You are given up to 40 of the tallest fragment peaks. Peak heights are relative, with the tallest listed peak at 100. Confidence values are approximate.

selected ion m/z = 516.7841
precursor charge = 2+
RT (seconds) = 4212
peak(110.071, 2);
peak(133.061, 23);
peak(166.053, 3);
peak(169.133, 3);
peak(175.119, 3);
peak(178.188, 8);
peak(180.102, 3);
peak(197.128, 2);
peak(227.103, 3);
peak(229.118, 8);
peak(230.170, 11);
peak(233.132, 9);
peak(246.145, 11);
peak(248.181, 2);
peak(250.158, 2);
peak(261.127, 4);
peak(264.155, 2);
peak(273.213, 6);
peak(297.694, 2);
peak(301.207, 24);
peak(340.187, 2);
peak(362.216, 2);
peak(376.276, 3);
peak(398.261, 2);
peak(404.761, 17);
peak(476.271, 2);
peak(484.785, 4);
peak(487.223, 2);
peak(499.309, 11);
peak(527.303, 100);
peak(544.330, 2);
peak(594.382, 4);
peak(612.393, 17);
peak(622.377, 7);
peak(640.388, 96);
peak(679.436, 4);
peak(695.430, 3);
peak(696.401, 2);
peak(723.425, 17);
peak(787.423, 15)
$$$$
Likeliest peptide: [TMT6plex]-APEIM[Oxidation]LN (99%)
PTMs: a TMT 6/10/11-plex tag on the N-terminus and oxidation on M5
Theoretical neutral mass: 1031.5524 Da
Share of listed intensity explained: 84%
Backbone bonds with an ion: 6 of 6
Neutral mass: 1031.554 Da
Stretches of unproven order: none
Explained peaks: 133.061 is y1+; 227.103 is internal PE; 229.118 is y2-NH3+; 230.170 is tag ion; 233.132 is internal IM[Oxidation]-CO; 246.145 is y2+; 261.127 is internal IM[Oxidation]; 273.213 is a1+; 301.207 is b1+; 340.187 is internal PEI; 398.261 is b2+; 484.785 is precursor-CH4SO++; 487.223 is internal PEIM[Oxidation]; 499.309 is a3+; 527.303 is b3+; 612.393 is a4+; 622.377 is b4-H2O+; 640.388 is b4+; 723.425 is b5-CH4SO+; 787.423 is b5+

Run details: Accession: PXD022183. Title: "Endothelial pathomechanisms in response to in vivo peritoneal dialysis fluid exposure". The sample comes from Homo sapiens. Digestion: trypsin. Instrument: Q Exactive (fragmentation by HCD).